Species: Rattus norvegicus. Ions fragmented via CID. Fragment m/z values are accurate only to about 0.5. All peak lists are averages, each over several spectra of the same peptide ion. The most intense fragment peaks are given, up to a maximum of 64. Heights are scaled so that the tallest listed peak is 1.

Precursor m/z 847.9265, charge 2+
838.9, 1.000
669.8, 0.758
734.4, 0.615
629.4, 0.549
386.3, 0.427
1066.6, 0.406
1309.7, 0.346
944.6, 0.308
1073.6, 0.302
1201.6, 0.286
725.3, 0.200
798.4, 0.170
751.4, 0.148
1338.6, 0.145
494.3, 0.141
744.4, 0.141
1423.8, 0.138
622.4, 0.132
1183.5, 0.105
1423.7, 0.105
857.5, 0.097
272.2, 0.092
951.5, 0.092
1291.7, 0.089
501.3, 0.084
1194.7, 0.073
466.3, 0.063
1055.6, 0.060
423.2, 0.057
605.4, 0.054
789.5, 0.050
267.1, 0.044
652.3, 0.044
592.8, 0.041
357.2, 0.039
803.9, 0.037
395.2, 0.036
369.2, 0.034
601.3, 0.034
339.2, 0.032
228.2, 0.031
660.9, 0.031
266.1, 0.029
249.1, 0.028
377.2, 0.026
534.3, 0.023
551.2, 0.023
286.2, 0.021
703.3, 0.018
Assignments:
- 228.2: b(2)
- 272.2: y(2)
- 339.2: b(3)-H2O
- 357.2: b(3)
- 369.2: y(3)-NH3
- 386.3: y(3)
- 466.3: a(4)
- 494.3: b(4)
- 501.3: y(4)
- 601.3: y(10)^2
- 605.4: b(5)-NH3
- 622.4: b(5)
- 629.4: y(5)
- 660.9: y(11)-H2O^2
- 669.8: y(11)^2
- 725.3: y(12)-H2O^2
- 734.4: b(6)-NH3 or y(12)^2
- 744.4: y(6)
- 751.4: b(6)
- 789.5: y(13)-H2O^2
- 798.4: y(13)^2
- 838.9: precursor-H2O^2
- 857.5: y(7)
- 944.6: y(8)
- 951.5: b(8)
- 1055.6: y(9)-H2O
- 1066.6: b(9)
- 1073.6: y(9)
- 1183.5: y(10)-H2O
- 1194.7: b(10)
- 1201.6: y(10)
- 1291.7: b(11)-H2O
- 1309.7: b(11)
- 1338.6: y(11)
- 1423.8: b(12)
Likeliest peptide: VKEHQESLDKDNPR [0.99]
Elemental formula: C70H115N23O26
Monoisotopic mass: 1693.8384 Da
Backbone bonds with an ion: 12 of 13